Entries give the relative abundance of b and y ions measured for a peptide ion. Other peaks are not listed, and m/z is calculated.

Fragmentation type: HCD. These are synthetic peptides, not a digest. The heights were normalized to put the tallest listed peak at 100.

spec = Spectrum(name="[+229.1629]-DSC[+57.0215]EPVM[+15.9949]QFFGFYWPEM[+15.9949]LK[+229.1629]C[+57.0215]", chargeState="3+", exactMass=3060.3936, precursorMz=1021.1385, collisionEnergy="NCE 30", peaks=[
    (179.048,5,"y1"),
    (511.764,50,"y6(2+)"),
    (536.306,11,"y2"),
    (604.804,34,"y7(2+)"),
    (649.390,12,"y3"),
    (721.302,51,"b4"),
    (796.426,8,"y4"),
    (917.424,41,"b6"),
    (925.468,4,"y5"),
    (1022.521,100,"y6"),
    (1064.459,24,"b7"),
    (1192.518,11,"b8"),
    (1208.600,30,"y7"),
    (1339.586,13,"b9"),
    (1371.664,9,"y8"),
    (1486.654,6,"b10"),
    (1543.676,6,"b11"),
    (1575.754,6,"y10"),
    (1690.744,5,"b12")
])

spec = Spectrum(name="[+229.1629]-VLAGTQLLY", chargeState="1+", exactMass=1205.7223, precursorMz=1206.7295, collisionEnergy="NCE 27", peaks=[
    (329.239,11,"b1"),
    (442.323,19,"b2"),
    (513.360,25,"b3"),
    (570.381,11,"b4"),
    (671.429,21,"b5"),
    (765.414,1,"y7"),
    (799.488,51,"b6"),
    (878.498,5,"y8"),
    (912.572,85,"b7"),
    (1025.656,100,"b8")
])

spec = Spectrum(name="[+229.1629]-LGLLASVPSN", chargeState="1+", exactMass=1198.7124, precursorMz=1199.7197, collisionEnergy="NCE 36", peaks=[
    (317.146,8,"y3"),
    (343.254,17,"b1"),
    (400.276,38,"b2"),
    (513.360,72,"b3"),
    (626.444,72,"b4"),
    (697.481,82,"b5"),
    (784.513,100,"b6"),
    (883.581,10,"b7")
])

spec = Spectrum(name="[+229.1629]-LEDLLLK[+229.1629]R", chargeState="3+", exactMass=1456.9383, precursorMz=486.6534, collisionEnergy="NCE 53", peaks=[
    (175.119,51,"y1"),
    (266.692,1,"y2(2+)"),
    (343.254,21,"b1"),
    (379.776,1,"y4(2+)"),
    (436.318,5,"y5(2+)"),
    (472.297,22,"b2"),
    (532.377,1,"y2"),
    (587.324,100,"b3"),
    (645.461,1,"y3"),
    (700.408,13,"b4"),
    (813.492,4,"b5"),
    (871.629,1,"y5")
])

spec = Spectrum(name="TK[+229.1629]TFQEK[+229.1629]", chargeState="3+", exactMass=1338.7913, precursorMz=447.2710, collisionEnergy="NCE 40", peaks=[
    (376.276,92,"y1"),
    (459.313,100,"b2"),
    (505.318,64,"y2"),
    (560.361,41,"b3"),
    (633.377,40,"y3"),
    (707.429,3,"b4"),
    (780.445,4,"y4")
])

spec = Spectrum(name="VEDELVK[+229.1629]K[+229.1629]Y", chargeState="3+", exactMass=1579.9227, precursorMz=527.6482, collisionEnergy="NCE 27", peaks=[
    (182.081,1,"y1"),
    (229.118,11,"b2"),
    (344.145,4,"b3"),
    (448.802,18,"y3(2+)"),
    (473.188,3,"b4"),
    (498.336,23,"y4(2+)"),
    (539.339,8,"y2"),
    (554.878,18,"y5(2+)"),
    (586.272,2,"b5"),
    (619.400,17,"y6(2+)"),
    (676.913,100,"y7(2+)"),
    (741.434,33,"y8(2+)")
])

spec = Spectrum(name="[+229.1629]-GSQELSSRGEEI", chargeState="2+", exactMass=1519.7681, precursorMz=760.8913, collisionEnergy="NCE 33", peaks=[
    (132.102,4,"y1"),
    (287.192,12,"b1"),
    (374.224,12,"b2"),
    (502.282,12,"b3"),
    (537.791,44,"b8(2+)"),
    (566.301,4,"b9(2+)"),
    (630.823,48,"b10(2+)"),
    (631.325,60,"b4"),
    (690.342,8,"y6"),
    (695.344,100,"b11(2+)"),
    (744.409,36,"b5"),
    (777.374,16,"y7"),
    (831.441,20,"b6"),
    (890.458,24,"y8"),
    (918.473,12,"b7"),
    (1019.500,8,"y9"),
    (1147.559,4,"y10"),
    (1234.591,8,"y11")
])

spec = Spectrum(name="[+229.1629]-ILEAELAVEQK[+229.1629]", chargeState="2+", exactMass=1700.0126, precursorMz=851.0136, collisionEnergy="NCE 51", peaks=[
    (343.254,100,"b1"),
    (376.276,17,"y1"),
    (456.338,42,"b2"),
    (504.334,8,"y2"),
    (585.381,57,"b3"),
    (633.377,3,"y3"),
    (656.418,25,"b4"),
    (732.445,1,"y4"),
    (785.461,28,"b5"),
    (803.482,1,"y5"),
    (898.545,4,"b6"),
    (969.582,2,"b7")
])

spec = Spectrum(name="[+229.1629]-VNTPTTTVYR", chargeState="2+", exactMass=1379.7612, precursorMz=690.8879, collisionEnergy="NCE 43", peaks=[
    (175.119,100,"y1"),
    (329.239,59,"b1"),
    (338.182,18,"y2"),
    (437.251,12,"y3"),
    (443.282,55,"b2"),
    (538.298,10,"y4"),
    (544.329,72,"b3"),
    (639.346,8,"y5"),
    (740.394,4,"y6"),
    (742.430,17,"b5"),
    (837.446,33,"y7"),
    (843.477,12,"b6"),
    (938.494,7,"y8"),
    (944.525,16,"b7"),
    (1043.593,5,"b8"),
    (1052.537,22,"y9"),
    (1206.657,8,"b9")
])

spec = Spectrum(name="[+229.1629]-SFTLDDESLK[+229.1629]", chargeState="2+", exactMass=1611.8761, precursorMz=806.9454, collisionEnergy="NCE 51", peaks=[
    (317.202,100,"b1"),
    (376.276,31,"y1"),
    (464.271,43,"b2"),
    (489.360,6,"y2"),
    (565.318,25,"b3"),
    (576.392,6,"y3"),
    (678.402,4,"b4"),
    (705.434,2,"y4"),
    (793.429,11,"b5"),
    (908.456,13,"b6")
])

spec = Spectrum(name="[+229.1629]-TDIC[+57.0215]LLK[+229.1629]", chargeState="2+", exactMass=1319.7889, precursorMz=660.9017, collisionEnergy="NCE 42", peaks=[
    (331.218,18,"b1"),
    (376.276,51,"y1"),
    (446.245,100,"b2"),
    (489.360,23,"y2"),
    (559.329,18,"b3"),
    (602.444,11,"y3"),
    (719.360,34,"b4"),
    (762.474,12,"y4"),
    (832.444,16,"b5"),
    (875.559,7,"y5"),
    (945.528,5,"b6"),
    (990.586,1,"y6")
])

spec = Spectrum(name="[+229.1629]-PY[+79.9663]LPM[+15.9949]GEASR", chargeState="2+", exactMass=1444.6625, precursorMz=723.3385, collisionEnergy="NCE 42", peaks=[
    (175.119,78,"y1"),
    (262.151,18,"y2"),
    (327.223,3,"b1"),
    (333.188,58,"y3"),
    (462.231,9,"y4"),
    (519.252,41,"y5"),
    (570.253,50,"b2"),
    (683.337,100,"b3"),
    (763.340,3,"y7"),
    (780.389,6,"b4"),
    (876.424,2,"y8"),
    (927.425,2,"b5")
])